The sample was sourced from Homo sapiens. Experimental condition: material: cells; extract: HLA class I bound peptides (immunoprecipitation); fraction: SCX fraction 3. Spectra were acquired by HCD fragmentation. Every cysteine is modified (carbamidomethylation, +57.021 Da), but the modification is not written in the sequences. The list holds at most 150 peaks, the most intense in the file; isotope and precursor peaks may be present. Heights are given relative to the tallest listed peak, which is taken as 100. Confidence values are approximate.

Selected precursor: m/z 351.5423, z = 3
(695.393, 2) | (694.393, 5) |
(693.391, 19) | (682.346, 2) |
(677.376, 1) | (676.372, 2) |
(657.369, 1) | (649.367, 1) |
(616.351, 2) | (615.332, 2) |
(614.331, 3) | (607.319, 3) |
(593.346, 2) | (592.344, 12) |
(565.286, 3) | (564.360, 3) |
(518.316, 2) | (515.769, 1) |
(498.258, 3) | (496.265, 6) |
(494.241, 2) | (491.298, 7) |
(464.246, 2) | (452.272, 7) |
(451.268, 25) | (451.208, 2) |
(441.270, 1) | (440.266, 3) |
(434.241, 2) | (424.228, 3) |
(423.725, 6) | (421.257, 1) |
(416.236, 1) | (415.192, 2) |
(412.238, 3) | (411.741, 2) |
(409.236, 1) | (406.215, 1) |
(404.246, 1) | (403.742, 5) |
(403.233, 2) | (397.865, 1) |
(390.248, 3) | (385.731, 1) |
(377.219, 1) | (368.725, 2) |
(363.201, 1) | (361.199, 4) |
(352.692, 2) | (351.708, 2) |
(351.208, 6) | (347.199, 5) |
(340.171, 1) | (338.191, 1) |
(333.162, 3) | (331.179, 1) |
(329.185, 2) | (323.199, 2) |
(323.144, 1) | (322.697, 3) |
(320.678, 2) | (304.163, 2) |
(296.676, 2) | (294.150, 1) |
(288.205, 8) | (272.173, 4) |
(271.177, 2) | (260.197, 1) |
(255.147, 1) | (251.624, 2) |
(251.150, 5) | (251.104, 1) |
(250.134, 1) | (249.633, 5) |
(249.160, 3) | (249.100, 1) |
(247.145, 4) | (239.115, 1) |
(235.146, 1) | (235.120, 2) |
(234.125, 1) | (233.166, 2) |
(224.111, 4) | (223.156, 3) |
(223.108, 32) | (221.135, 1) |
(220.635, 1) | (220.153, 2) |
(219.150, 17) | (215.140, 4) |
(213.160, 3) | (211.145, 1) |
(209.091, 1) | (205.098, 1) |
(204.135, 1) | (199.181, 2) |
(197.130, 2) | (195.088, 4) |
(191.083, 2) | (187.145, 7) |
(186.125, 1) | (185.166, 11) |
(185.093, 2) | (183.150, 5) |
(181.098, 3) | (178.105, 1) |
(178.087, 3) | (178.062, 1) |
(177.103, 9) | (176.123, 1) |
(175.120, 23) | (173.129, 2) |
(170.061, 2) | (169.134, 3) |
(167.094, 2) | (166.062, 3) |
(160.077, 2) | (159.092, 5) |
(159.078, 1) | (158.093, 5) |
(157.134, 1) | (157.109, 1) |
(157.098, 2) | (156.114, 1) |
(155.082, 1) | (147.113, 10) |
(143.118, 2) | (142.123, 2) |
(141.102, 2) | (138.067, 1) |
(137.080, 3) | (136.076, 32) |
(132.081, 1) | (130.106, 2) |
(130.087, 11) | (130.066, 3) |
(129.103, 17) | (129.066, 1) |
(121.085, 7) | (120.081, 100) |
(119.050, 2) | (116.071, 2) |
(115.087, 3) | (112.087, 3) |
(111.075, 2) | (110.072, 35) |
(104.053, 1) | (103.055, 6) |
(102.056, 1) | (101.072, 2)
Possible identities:
1. FVITTTSRK	almost certain
Mods: none
Calculated monoisotopic mass: 1051.6026 Da
Precursor error: +2.3 ppm
Intensity explained: 36%
Cleavages seen: 6 of 8
Protein match: Structural maintenance of chromosomes flexible hinge domain-containing protein 1 (SMCHD1, A6NHR9)
Residues: 72-80
Protein's organism: Homo sapiens
Peaks accounted for:
- R-NH3 immonium, 112.087
- F immonium, 120.081
- F immonium iso1, 121.085
- y1-H2O, 129.103
- y1-NH3, 130.087
- y1-H2O iso1, 130.106
- y1, 147.113
- a2, 219.150
- a2 iso1, 220.153
- b2, 247.145
- y5^2, 296.676
- y6-H2O^2, 338.191
- y6^2, 347.199
- y3, 390.248
- y7^2, 403.742
- y7^2 iso1, 404.246
- y4, 491.298
- y5, 592.344
- y5 iso1, 593.346
- y6-NH3, 676.372
- y6-NH3 iso1, 677.376
- y6, 693.391
- y6 iso1, 694.393
- y6 iso2, 695.393